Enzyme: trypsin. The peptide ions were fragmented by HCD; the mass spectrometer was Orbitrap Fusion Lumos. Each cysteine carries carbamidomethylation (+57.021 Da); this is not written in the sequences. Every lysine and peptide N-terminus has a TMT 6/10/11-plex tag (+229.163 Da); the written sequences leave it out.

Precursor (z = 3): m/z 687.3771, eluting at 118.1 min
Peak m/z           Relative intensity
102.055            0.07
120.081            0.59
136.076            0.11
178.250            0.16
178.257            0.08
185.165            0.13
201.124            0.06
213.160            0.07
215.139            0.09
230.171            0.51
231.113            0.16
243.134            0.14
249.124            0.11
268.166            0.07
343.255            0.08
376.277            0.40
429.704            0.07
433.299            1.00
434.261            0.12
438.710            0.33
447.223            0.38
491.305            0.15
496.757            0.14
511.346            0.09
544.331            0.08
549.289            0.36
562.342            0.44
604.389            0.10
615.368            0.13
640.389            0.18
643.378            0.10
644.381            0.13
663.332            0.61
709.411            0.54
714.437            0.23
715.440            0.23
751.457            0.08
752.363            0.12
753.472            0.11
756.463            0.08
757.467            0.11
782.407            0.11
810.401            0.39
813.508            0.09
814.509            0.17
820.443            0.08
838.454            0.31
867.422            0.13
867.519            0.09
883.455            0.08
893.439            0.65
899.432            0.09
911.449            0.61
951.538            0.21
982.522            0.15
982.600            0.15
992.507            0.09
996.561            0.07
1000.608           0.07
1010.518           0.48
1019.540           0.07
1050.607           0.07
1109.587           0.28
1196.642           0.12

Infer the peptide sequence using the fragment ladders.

Charge 3+ and m/z 687.3771 put the neutral mass of the precursor at 2059.109 Da.

y fragments, read from the C-terminus, starting with one water and one proton (19.018):
y1 376.277: +357.259 = K(+229.16)
y2 433.299: +57.022 = G
y3 562.342: +129.043 = E
y4 709.411: +147.069 = F
y5 838.454: +129.043 = E
y6 951.538: +113.084 = L/I
y7 1050.607: +99.069 = V
From: last y ion; to: whole peptide (MH+); difference: 1009.51 = a gap, not read here

b series, reading in from the N-terminus, initial value a proton (1.007):
b2 434.261: +433.254 = a gap (could be F + G, after taking off the terminal +229.16, in either order)
b3 549.289: +115.028 = D
b4 663.332: +114.043 = N
b5 810.401: +147.069 = F
b6 911.449: +101.048 = T
b7 1010.518: +99.069 = V
b8 1109.587: +99.069 = V

Combined: {433.254}DNFTVVLEFEGK. These steps give only the mass of each gap. Read L as L or I.

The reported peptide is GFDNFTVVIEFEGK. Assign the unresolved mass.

433.254: (tmt)-GF, 433.253 by calculation
Calculated mass 2059.103 Da; observed 2059.109 Da.

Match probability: 0.99
Annotation: 433.299: y2 | 893.439: b6-H2O | 663.332: b4 | 911.449: b6 | 120.081: F immonium | 709.411: y4 | 230.171: tag ion | 1010.518: b7 | 562.342: y3 | 376.277: y1 | 810.401: b5 | 549.289: b3 | 838.454: y5 | 1109.587: b8 | 951.538: y6 | 231.113: FT-H2O internal | 982.522: a7 | 243.134: IE internal | 185.165: VI-CO internal | 434.261: b2 | 782.407: a5 | 249.124: FT internal | 992.507: b7-H2O | 215.139: IE-CO internal | 820.443: y5-H2O | 544.331: y3-H2O | 883.455: a6 | 102.055: E immonium | 213.160: VI internal | 1050.607: y7 | 201.124: TV internal